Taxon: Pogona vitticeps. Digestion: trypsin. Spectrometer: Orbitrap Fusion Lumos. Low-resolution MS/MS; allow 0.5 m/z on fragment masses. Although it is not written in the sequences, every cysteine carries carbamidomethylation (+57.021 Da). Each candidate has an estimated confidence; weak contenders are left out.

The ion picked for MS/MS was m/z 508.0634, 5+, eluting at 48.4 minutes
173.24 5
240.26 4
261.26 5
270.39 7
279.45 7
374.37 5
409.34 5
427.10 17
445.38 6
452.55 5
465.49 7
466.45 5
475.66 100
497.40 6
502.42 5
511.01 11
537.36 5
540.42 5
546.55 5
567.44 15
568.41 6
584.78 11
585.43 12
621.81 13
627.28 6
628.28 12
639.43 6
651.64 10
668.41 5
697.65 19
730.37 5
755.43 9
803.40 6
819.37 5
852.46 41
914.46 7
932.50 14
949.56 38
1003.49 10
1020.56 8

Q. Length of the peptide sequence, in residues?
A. 23 amino acid residues.

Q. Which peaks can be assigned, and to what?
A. 409.34 (y3 +FSR) | 537.36 (y4 +K) | 668.41 (y5 +M) | 755.43 (y6 +S) | 852.46 (y7 +P) | 949.56 (y8 +P) | 475.66 (y8++) | 1020.56 (y9 +A) | 511.01 (y9++) | 697.65 (y12++ +PYL) | 584.78 (y15+++ +DDK) | 651.64 (y17+++ +AE) | 585.43 (b6) | 240.26 (b2-NH3) | 497.40 (b5-NH3) | 639.43 (b7-NH3) | 427.10 (y7++ or y11-H2O+++) | 567.44 (y10++ or b6-H2O)

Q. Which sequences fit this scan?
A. QKSIGAAEDDKPYLAPPSMKFSR
Estimated confidence: 99%

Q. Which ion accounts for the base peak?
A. m/z 475.66 is y8++: the last 8 residues (PPSMKFSR), charge 2+.

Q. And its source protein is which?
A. SH3 and multiple ankyrin repeat domains protein 1 isoform X1 (SHANK1, A0ABM5GSB1), residues 841 to 863.

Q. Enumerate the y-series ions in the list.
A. y3, y4, y5, y6, y7, y8, y9, y12, y15 and y17.

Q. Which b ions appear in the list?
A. b6.